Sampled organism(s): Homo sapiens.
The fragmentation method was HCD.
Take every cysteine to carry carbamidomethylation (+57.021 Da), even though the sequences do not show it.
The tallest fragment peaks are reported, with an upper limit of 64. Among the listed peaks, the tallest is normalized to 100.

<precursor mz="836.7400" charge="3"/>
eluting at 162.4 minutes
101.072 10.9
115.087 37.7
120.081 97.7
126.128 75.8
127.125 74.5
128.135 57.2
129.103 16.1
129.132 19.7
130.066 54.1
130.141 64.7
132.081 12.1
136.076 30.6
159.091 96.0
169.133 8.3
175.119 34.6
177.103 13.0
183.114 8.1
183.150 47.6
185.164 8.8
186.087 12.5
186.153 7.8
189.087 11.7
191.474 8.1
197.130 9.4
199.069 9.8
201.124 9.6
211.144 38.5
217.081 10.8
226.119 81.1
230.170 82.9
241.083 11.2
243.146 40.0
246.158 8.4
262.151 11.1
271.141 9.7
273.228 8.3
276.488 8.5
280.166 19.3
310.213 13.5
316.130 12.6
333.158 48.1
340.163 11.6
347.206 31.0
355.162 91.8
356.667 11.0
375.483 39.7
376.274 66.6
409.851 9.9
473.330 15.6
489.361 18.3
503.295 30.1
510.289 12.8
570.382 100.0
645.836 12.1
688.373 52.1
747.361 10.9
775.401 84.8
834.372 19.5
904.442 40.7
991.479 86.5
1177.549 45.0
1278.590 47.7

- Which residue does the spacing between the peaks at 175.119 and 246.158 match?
  The gap is 71.039, which matches alanine (A), residue mass 71.037.

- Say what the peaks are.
  101.072: a1 | 120.081: Imm-F | 159.091: Imm-W | 175.119: y1 | 186.087: b2 | 243.146: y5-H2O²⁺ | 246.158: y2 | 316.130: b3-NH3 | 333.158: b3 | 347.206: y3 | 355.162: internal PQE | 503.295: y5 | 688.373: y7 | 775.401: y8 | 834.372: b7 | 904.442: y9 | 991.479: y10 | 1177.549: y11 | 1278.590: y12

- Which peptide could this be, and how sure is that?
  QGFFPQEPLSVTWSESGQGVTAR (0.99)

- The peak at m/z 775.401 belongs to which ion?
  Peak m/z 775.401 -> y8: the last 8 residues (SGQGVTAR), charge 1+.